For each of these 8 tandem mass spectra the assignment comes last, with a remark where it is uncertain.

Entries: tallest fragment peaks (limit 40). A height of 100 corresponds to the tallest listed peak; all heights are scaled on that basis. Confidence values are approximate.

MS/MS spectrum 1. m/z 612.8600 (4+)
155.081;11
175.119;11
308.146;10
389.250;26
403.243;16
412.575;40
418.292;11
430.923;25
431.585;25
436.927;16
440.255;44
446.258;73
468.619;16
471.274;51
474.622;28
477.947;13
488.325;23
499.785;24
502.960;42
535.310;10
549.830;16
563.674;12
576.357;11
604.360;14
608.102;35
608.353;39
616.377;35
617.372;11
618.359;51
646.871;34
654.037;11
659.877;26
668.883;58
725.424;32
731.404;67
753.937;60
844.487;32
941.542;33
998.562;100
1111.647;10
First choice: (+304.21)-IVERPQAHTIGPLDQVTIR picked at isotope +1
Confidence in the match: firm
Peak assignments: 998.562 -> y9 | 446.258 -> b9^3 | 731.404 -> y6 | 753.937 -> b11^2 | 668.883 -> b9^2 | 618.359 -> b8^2 | 471.274 -> y8^2 | 502.960 -> b11^3 | 412.575 -> b8^3 | 608.353 -> precursor-17^4 | 616.377 -> y5 | 608.102 -> precursor-18^4 | 941.542 -> y8 | 725.424 -> b10^2 | 844.487 -> y7 | 389.250 -> y3 | 659.877 -> b9-18^2 | 499.785 -> y9^2 | 488.325 -> y4 | 549.830 -> b7^2 | 654.037 -> b15^3 | 175.119 -> y1 | 155.081 -> internal-GP | 418.292 -> b1 | 1111.647 -> y10 | 535.310 -> b12^3

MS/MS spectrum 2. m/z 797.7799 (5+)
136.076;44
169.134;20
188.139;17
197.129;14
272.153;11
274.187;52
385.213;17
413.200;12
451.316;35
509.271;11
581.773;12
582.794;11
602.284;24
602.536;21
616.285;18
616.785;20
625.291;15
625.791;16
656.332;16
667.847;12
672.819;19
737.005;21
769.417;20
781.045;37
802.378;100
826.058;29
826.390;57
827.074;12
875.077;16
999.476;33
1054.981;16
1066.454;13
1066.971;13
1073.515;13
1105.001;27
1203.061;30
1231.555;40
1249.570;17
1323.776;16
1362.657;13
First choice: (+304.21)-GM(+15.99)FIDDYSLFAPVTDLEDIHM(+31.99)TAYMNRPDVR
Confidence in the match: speculative
Other contenders: (+304.21)-GM(+15.99)FIDDYSLFAPVTDLEDIHMTAYM(+31.99)NRPDVR [speculative]
Positional isomers that this scan does not fully resolve.
Peak assignments for the leading candidate: 802.378 -> y20^3 | 826.390 -> y21^3 13C | 274.187 -> y2 | 136.076 -> Y immonium | 1231.555 -> b8-18 | 999.476 -> b6 | 1203.061 -> y20^2 | 826.058 -> y21^3 | 1105.001 -> y18^2 | 737.005 -> y18^3 | 169.134 -> internal-PV-28 | 769.417 -> b4 | 1249.570 -> b8 | 656.332 -> b3 | 875.077 -> y22^3 | 197.129 -> internal-PV | 1362.657 -> b9 | 413.200 -> internal-PVTD | 509.271 -> b2

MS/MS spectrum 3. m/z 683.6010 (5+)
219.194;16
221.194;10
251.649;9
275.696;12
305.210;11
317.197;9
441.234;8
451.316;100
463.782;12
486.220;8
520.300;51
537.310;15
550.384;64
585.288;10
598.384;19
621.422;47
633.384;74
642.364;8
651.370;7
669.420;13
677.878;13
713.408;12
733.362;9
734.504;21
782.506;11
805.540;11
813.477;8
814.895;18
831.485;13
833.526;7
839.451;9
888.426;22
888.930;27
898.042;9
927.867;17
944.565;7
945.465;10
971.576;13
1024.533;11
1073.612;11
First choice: (+304.21)-SQLPTLELDAVFEAK(+304.21)EDLALAVK(+304.21) picked at isotope +1
Confidence in the match: firm
Peak assignments: 451.316 -> y1 | 633.384 -> b3 | 550.384 -> y2 | 520.300 -> b2 | 621.422 -> y3 | 734.504 -> y4 | 831.485 -> b5 | 971.576 -> y12^2 | 275.696 -> y2^2 | 713.408 -> b4-17 | 805.540 -> y5 | 305.210 -> whole tag | 1073.612 -> b7 | 898.042 -> y11^2 | 441.234 -> internal-PTLE | 813.477 -> b5-18 | 944.565 -> b6 | 833.526 -> y10^2

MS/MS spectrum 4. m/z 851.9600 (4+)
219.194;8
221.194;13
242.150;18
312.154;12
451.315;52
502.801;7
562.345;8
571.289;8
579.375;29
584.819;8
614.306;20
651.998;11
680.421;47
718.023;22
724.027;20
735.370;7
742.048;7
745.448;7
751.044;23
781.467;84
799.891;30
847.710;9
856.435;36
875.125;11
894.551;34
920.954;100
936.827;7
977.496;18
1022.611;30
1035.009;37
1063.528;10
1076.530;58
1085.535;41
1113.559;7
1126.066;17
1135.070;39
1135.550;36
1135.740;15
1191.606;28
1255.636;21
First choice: (+304.21)-M(+15.99)NRYGLLADDELELDTVLQLTTQK(+304.21) picked at isotope +1
Confidence in the match: firm
Peak assignments: 920.954 -> b13^2 | 781.467 -> y4 | 1076.530 -> b16-18^2 | 451.315 -> y1 | 680.421 -> y3 | 1085.535 -> b16^2 | 1135.070 -> b17^2 | 1035.009 -> b15^2 | 856.435 -> b12^2 | 894.551 -> y5 | 1022.611 -> y6 | 799.891 -> b11^2 | 579.375 -> y2 | 1191.606 -> b18^2 | 1255.636 -> b19^2 | 977.496 -> b14^2 | 242.150 -> internal-LQ | 1126.066 -> b17-18^2 | 584.819 -> b7^2 | 562.345 -> y2-17 | 502.801 -> y6-18^2 | 735.370 -> b10^2

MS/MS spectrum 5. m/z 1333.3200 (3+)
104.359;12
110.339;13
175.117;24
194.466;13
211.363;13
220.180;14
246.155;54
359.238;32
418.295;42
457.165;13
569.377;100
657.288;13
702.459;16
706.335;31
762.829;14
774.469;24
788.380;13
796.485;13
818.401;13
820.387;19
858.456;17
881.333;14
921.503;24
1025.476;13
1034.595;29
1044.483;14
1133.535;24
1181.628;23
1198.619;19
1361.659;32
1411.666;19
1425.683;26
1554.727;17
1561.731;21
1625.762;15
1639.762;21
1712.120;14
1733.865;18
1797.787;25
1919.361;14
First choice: (+304.21)-INLEM(+31.99)LMDDLDFSITLTAAEYEQM(+15.99)C(+57.02)EPLLAR
Confidence in the match: speculative
Other contenders: (+304.21)-INLEMLM(+31.99)DDLDFSITLTAAEYEQM(+15.99)C(+57.02)EPLLAR [speculative]
Positional isomers that this scan does not fully resolve.
Peak assignments for the leading candidate: 569.377 -> y5 | 246.155 -> y2 | 418.295 -> b1 | 359.238 -> y3 | 1797.787 -> y15 | 175.117 -> y1 | 1133.535 -> y9 | 774.469 -> b4 | 1181.628 -> b7 | 1639.762 -> b11 | 1561.731 -> y13-64 | 1411.666 -> b9 | 858.456 -> y7 | 1625.762 -> y13

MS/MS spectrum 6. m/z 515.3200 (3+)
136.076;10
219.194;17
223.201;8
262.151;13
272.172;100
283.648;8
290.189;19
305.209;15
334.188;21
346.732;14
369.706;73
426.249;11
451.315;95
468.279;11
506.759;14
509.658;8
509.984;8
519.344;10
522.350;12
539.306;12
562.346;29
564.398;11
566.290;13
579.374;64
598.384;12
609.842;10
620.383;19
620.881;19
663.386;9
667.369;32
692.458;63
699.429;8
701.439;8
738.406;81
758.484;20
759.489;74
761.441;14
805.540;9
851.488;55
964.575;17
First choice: (+304.21)-YAQAILQK(+304.21) picked at isotope +1
Confidence in the match: firm
Peak assignments: 451.315 -> y1 | 738.406 -> b4 | 579.374 -> y2 | 692.458 -> y3 | 851.488 -> b5 | 667.369 -> b3 | 562.346 -> y2-17 | 290.189 -> y2^2 | 964.575 -> b6 | 305.209 -> whole tag | 346.732 -> y3^2 | 539.306 -> b2 | 136.076 -> Y immonium | 805.540 -> y4

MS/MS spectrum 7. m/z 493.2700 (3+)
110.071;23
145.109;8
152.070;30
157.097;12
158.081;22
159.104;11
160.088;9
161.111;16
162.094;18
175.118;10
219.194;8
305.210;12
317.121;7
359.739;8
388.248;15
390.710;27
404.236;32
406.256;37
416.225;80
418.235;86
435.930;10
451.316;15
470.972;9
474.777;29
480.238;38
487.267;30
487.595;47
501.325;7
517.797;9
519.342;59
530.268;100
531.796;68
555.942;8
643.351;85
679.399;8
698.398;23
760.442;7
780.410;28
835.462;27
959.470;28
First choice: unidentified

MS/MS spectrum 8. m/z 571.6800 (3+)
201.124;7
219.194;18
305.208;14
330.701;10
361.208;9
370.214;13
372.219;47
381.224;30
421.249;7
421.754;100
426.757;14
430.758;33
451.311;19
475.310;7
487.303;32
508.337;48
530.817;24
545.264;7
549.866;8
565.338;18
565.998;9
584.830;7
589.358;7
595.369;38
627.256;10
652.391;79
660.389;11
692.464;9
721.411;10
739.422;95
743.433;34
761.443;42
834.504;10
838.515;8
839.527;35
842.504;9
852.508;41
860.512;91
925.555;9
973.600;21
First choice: (+304.21)-GLNATVLSGSGK(+304.21) picked at isotope +1
Confidence in the match: firm
Peak assignments: 739.422 -> y5 | 860.512 -> b6 | 652.391 -> y4 | 508.337 -> y2 | 761.443 -> b5 | 852.508 -> y6 | 595.369 -> y3 | 743.433 -> b5-18 | 973.600 -> b7 | 451.311 -> y1 | 565.338 -> precursor-18^3 | 426.757 -> y6^2 | 370.214 -> y5^2 | 660.389 -> b4 | 834.504 -> y6-18 | 721.411 -> y5-18 | 361.208 -> y5-18^2 | 842.504 -> b6-18 | 589.358 -> b3 | 201.124 -> internal-TV

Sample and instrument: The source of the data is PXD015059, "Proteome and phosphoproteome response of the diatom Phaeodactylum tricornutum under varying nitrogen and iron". The sample was prepared from Phaeodactylum tricornutum. Proteolysis was carried out with trypsin. Measurements were performed with LTQ Orbitrap Velos as the instrument.